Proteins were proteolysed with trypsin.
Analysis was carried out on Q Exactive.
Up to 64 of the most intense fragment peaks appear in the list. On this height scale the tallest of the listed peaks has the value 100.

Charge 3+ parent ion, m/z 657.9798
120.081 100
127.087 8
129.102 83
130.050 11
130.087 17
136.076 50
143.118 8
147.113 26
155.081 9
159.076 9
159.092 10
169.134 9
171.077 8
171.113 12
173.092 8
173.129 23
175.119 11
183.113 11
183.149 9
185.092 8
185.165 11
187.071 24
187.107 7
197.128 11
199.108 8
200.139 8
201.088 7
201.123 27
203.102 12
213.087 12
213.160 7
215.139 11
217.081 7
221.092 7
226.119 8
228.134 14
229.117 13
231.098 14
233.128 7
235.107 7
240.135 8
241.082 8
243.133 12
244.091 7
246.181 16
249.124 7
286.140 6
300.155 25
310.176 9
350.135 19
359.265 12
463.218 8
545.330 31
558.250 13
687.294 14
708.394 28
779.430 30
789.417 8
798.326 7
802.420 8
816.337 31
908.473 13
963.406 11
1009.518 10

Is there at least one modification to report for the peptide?
No modification to report.

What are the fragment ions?
y1: 147.113
y2: 246.181
y3: 359.265
y5: 545.330
y6: 708.394
y7: 779.430
y8: 908.473
y9: 1009.518
b2: 200.139
b6: 558.250
b7: 687.294
b8: 816.337
b9: 963.406
y1-H2O: 129.102
y1-NH3: 130.087
b2-NH3: 183.113
b3-NH3: 240.135
b3-H2O++: 120.081
b4-NH3++: 185.092
b8-H2O: 798.326
int(GE-CO): 159.076
int(EA-CO): 173.092
int(LV-CO): 185.165
int(GE): 187.071
int(EA): 201.088
int(TE-CO): 203.102
int(TE-H2O): 213.087
int(LV): 213.160
int(EL-CO): 215.139
int(YG): 221.092
int(TE): 231.098
int(AY): 235.107
int(EL): 243.133
int(GEG): 244.091
int(FT): 249.124
int(GEL): 300.155
int(YGE): 350.135
int(YGEL): 463.218
imm. Y: 136.076

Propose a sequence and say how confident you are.
KAGEGDEEFTEAYGELVK
Assignment confidence: 99%
Alternatives: n/a

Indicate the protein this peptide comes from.
L30e-like protein (AA0117_g3834, A0A177DUT5, Alternaria alternata), residues 195 to 212.

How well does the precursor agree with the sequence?
By calculation the m/z is 657.9776, which means an error of +3.4 ppm.

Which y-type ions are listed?
y1, y2, y3, y5, y6, y7, y8 and y9.